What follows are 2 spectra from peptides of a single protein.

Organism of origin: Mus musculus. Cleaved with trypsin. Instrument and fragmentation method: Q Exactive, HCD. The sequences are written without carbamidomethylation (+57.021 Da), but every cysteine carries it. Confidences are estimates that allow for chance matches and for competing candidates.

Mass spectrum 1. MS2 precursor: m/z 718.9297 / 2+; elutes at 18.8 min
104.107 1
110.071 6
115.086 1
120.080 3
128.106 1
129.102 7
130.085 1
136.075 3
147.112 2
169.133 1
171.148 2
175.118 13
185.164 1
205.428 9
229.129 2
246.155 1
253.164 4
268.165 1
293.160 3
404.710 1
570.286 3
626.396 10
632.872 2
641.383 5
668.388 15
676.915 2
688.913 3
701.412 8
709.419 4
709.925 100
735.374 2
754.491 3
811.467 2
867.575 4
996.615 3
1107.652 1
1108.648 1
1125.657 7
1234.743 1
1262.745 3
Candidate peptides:
1. [Acetyl]-LREELKPVALAR 85%
Peak labels:
a1: 128.106
y1: 175.118
y2-NH3: 229.129
y2: 246.155
int PVA: 268.165
b4: 570.286
y6: 626.396
y11-NH3++: 632.872
y11++: 641.383
precursor-H2O++: 709.925
y7: 754.491
b6: 811.467
y8: 867.575
y9: 996.615
y10-H2O: 1107.652
y10-H2O isotope: 1108.648
y10: 1125.657
a11: 1234.743
b11: 1262.745

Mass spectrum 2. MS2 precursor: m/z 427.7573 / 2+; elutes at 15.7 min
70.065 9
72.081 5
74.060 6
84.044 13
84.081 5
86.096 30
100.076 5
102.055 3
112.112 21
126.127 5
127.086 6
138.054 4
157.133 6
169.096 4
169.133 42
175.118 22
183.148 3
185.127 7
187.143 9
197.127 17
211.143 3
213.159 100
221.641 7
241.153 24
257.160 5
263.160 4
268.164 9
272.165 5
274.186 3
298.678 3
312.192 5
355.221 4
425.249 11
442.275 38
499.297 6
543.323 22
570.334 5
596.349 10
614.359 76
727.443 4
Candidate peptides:
1. [Delta:H(2)C(2)]-TLATPAVR 85%
Peak labels:
imm. P: 70.065
imm. V: 72.081
imm. T: 74.060
imm. L/I: 86.096
a1: 100.076
int LA-CO: 157.133
int PA: 169.096
y1: 175.118
int LA: 185.127
a2: 213.159
y4++: 221.641
b2: 241.153
y2-NH3: 257.160
y5-H2O++: 263.160
int PAV: 268.164
y5++: 272.165
y2: 274.186
y6-H2O++: 298.678
b3: 312.192
y7-H2O++: 355.221
y4-NH3: 425.249
y4: 442.275
y5: 543.323
y6-H2O: 596.349
y6: 614.359
y7: 727.443

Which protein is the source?
Lipoamide acyltransferase component of branched-chain alpha-keto acid dehydrogenase complex, mitochondrial (Dbt, P53395).

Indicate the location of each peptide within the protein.
TLATPAVR (171-178), LREELKPVALAR (290-301).

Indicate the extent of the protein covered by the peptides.
20 out of 482 residues (4%).